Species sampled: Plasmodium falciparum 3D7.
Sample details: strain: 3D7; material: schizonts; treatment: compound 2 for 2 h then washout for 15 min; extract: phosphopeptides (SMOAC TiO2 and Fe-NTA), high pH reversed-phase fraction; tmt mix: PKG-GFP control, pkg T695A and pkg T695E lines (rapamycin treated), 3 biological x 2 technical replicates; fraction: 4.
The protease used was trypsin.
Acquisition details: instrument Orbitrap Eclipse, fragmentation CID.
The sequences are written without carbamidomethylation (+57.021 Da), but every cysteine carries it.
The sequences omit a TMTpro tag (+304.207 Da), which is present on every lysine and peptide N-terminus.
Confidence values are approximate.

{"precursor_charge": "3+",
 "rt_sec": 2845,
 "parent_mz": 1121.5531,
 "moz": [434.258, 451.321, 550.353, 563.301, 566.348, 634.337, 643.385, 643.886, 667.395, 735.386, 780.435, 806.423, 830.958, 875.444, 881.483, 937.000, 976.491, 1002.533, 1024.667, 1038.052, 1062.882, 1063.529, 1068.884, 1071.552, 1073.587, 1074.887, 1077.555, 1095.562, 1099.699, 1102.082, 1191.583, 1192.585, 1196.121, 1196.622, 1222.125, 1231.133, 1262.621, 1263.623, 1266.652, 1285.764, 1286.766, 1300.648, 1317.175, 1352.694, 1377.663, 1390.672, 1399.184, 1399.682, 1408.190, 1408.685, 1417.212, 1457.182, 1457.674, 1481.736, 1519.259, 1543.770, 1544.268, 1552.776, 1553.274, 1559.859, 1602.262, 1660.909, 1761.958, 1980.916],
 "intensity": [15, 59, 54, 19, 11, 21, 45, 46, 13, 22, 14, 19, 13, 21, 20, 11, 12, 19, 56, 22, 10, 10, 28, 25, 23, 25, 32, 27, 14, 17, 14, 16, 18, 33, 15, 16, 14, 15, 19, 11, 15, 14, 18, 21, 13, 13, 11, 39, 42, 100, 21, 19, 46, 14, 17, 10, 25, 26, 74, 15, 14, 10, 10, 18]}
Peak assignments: 434.258 is b1 | 451.321 is y1 | 550.353 is y4 2+ | 563.301 is b2 | 566.348 is y2 | 634.337 is b3 | 643.385 is y6 2+ | 643.886 is y6 2+ isotope | 667.395 is y3 | 735.386 is b4 | 806.423 is b5 | 875.444 is b6-H3PO4 | 976.491 is b7-H3PO4 | 1063.529 is b8-H3PO4 | 1099.699 is y4 | 1191.583 is b10-H3PO4 | 1192.585 is b10-H3PO4 isotope | 1262.621 is b11-H3PO4 | 1263.623 is b11-H3PO4 isotope | 1285.764 is y6 | 1286.766 is y6 isotope
Best hit: EEATAS[+79.9663]TSGAANQTTGTDADKTDK - tentative; alternatively EEATASTS[+79.9663]GAANQTTGTDADKTDK - speculative; alternatively EEATAST[+79.9663]SGAANQTTGTDADKTDK - speculative
Species: Plasmodium falciparum
Neutral mass: 3361.637 Da